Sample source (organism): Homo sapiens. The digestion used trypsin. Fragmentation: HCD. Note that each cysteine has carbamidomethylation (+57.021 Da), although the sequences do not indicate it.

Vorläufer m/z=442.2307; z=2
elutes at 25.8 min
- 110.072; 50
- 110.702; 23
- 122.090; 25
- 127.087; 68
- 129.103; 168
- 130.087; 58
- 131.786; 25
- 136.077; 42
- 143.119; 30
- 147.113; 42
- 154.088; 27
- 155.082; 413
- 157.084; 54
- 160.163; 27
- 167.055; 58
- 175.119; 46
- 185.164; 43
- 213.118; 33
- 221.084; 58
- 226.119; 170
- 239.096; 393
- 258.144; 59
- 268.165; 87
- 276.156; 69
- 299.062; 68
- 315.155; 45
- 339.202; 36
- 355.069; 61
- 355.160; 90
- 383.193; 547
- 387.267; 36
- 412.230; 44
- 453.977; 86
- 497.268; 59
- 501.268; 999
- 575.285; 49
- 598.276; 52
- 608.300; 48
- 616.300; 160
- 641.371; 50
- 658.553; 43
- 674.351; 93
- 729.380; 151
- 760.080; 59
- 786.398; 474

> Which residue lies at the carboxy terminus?
Lysine [K].

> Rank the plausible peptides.
PGIDPQEK
Est. probability: 99%

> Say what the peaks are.
147.113: y1 | 276.156: y2 | 501.268: y4 | 616.300: y5 | 729.380: y6 | 786.398: y7 | 155.082: b2 | 268.165: b3 | 383.193: b4 | 608.300: b6 | 129.103: y1-H2O | 130.087: y1-NH3 | 258.144: y2-H2O | 598.276: y5-H2O | 127.087: a2 | 226.119: int PQ | 355.160: int PQE

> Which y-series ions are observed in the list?
y1, y2, y4, y5, y6 and y7.

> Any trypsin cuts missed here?
No.

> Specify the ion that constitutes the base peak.
It is y4 at m/z 501.268: the last 4 residues (PQEK), charge 1+.